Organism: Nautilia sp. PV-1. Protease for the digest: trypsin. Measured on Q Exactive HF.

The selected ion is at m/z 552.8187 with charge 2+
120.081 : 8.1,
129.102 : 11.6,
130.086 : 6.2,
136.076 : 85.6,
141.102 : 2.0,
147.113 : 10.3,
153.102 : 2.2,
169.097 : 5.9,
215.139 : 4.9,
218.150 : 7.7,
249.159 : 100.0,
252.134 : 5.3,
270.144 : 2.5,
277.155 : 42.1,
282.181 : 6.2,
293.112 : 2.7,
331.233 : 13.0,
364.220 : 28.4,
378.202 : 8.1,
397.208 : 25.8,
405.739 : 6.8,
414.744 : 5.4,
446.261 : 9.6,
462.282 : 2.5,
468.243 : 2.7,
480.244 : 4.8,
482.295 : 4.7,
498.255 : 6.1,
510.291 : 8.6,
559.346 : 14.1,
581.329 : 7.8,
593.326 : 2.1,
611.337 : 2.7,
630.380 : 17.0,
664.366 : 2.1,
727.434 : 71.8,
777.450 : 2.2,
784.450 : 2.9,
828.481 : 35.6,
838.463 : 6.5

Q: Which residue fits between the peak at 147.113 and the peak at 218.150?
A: Subtraction gives 71.037, which matches the residue mass of alanine (A) (71.037).

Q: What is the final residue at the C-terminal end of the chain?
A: Lysine, symbol K.

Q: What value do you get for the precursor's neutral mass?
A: Neutral mass: 1103.623 Da; formula: (m/z − 1.00728) × 2.

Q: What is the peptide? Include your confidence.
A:
- YITPALDLAK [firm]

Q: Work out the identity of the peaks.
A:
147.113,y1
218.150,y2
331.233,y3
446.261,y4
559.346,y5
630.380,y6
727.434,y7
364.220,y7^2
828.481,y8
414.744,y8^2
277.155,b2
378.202,b3
129.102,y1-H2O
130.086,y1-NH3
405.739,y8-H2O^2
462.282,y9-H2O^2
249.159,a2
141.102,PA-CO internal
169.097,PA internal
215.139,IT internal
252.134,TPA-H2O internal
270.144,TPA internal
282.181,PAL internal
397.208,PALD internal
510.291,PALDL internal
581.329,PALDLA internal
136.076,Y immonium

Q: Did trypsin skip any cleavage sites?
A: None were missed.